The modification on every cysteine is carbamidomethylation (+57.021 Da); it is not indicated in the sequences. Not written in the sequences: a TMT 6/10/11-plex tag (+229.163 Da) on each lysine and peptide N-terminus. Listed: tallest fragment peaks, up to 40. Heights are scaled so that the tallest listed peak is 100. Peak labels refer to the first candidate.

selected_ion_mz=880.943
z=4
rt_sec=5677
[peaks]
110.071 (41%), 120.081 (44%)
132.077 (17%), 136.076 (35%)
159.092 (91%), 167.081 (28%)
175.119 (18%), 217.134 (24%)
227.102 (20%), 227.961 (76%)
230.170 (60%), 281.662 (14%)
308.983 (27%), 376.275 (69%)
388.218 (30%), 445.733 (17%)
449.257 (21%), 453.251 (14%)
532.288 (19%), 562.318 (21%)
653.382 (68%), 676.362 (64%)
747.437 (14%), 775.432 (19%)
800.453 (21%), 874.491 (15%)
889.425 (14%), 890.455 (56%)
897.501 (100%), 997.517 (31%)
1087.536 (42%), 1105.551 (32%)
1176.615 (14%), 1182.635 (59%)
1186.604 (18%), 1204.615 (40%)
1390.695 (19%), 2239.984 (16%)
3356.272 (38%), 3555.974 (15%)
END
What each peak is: 376.275 is y1 +K; 653.382 is y4 +GGY; 800.453 is y5 +F; 897.501 is y6 +P; 449.257 is y6^2; 1182.635 is y9 +PST; 562.318 is b3 +FAN; 676.362 is b4 +N; 775.432 is b5 +V; 890.455 is b6 +D; 1105.551 is b9 +AGS; 1204.615 is b10 +V; 1390.695 is b11 +W; 1087.536 is b9-18; 1186.604 is b10-18; 747.437 is a5; 1176.615 is a10; 120.081 is immonium F; 136.076 is immonium Y; 159.092 is immonium W; 230.170 is cleaved tag
Sequence: FANNVDAGSVWINCYDAVLPSTPFGGYK
Match confidence: 90%
Mods: only the fixed ones
Chemical formula: C156[13C]8H240N36[15N]2O46S
Theoretical neutral mass: 3519.7539 Da
Share of listed intensity explained: 66%
Cleavages seen: 12 of 27

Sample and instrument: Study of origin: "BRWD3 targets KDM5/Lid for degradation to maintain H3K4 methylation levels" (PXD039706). The sample derives from Drosophila melanogaster. Sample details: material: embryos; time: 18-24 h after egg laying; extract: anti-HA immunoprecipitation; mixed conditions: BRWD3-HA IP and Oregon-R control IP, 3 replicates each. Cleaved with trypsin. Instrument: Orbitrap Fusion (fragmentation by HCD).